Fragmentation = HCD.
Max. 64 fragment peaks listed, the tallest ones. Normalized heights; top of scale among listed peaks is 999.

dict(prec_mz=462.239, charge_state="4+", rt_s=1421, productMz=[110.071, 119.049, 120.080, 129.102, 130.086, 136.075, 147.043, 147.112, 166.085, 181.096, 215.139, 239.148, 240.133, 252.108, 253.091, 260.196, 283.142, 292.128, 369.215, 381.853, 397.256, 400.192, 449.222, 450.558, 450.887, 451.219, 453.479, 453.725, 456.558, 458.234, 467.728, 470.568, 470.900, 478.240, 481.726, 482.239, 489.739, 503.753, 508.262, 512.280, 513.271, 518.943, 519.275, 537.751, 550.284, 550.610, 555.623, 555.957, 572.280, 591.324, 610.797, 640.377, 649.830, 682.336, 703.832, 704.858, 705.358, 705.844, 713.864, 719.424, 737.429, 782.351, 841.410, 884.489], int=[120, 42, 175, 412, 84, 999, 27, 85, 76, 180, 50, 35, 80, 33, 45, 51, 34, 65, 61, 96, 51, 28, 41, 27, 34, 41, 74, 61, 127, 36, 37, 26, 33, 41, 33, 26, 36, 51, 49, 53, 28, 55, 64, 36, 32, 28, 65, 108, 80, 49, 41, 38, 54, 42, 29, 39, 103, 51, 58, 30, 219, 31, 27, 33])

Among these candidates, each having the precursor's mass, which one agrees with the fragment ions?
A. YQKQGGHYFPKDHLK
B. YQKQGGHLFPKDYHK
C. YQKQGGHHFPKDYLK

Choose A, YQKQGGHYFPKDHLK. The number of matched b and y ions is 14 for A, 6 for B and 7 for C.

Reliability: 99%
Matched peaks: 110.07 [imm. H], 120.08 [imm. F], 129.10 [y_1-H2O], 130.09 [y_1-NH3], 136.08 [imm. Y], 147.11 [y_1], 252.11 [int GGH], 253.09 [int DH], 260.20 [y_2], 292.13 [b_2], 369.22 [y_6 2+], 397.26 [y_3], 400.19 [b_7 2+], 478.24 [int PKDH], 481.73 [b_8 2+], 512.28 [y_4], 518.94 [y_13 3+], 519.28 [y_13 3+ 13C], 591.32 [int PKDHL], 640.38 [y_5], 649.83 [y_11 2+], 704.86 [y_12-H2O 2+], 705.36 [y_12-NH3 2+], 713.86 [y_12 2+], 719.42 [y_6-H2O], 737.43 [y_6], 782.35 [b_7-NH3], 841.41 [b_14-H2O 2+], 884.49 [y_7]